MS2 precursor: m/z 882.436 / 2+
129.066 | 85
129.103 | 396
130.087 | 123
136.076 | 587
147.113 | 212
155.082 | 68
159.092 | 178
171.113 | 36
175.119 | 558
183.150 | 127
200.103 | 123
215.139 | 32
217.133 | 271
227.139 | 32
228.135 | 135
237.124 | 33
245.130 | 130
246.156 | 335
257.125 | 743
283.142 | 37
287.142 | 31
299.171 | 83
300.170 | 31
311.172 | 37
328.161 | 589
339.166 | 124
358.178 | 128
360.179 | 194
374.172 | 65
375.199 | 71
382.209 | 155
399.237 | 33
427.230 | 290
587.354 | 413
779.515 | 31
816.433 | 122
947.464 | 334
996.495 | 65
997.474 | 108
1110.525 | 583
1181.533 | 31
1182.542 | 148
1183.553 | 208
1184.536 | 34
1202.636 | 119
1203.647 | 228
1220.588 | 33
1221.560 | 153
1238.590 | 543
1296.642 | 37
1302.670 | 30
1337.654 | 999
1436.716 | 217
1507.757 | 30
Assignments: 175.119 (y1) | 246.156 (y2) | 375.199 (y3) | 587.354 (y5) | 947.464 (y8) | 1110.525 (y9) | 1238.590 (y10) | 1337.654 (y11) | 1436.716 (y12) | 1507.757 (y13) | 129.066 (b2) | 257.125 (b3) | 328.161 (b4) | 427.230 (b5) | 1220.588 (y10-H2O) | 1221.560 (y10-NH3) | 300.170 (a4) | 399.237 (a5) | 171.113 (AV internal) | 200.103 (AQ internal) | 228.135 (VQ internal) | 299.171 (QAV internal) | 136.076 (imm. Y)
Peptide call: GAQAVVQYMNDLVEAR - 90%
PTMs: none | Molecular formula: C75H122N22O25S | Matched intensity: 66% | Bonds covered: 11 of 15

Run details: Species sampled: Arabidopsis thaliana. Experimental condition: strain: Col-0; material: roots; treatment: naphthyl acetic acid; dose: 5 µM; time: 3 days after treatment (17 days growth); medium: 0.3x Murashige and Skoog, 1% sucrose, liquid; extract: anti-GFP co-immunoprecipitation of crosslinked microsomes. Protease for the digest: trypsin. These spectra were measured on Q Exactive.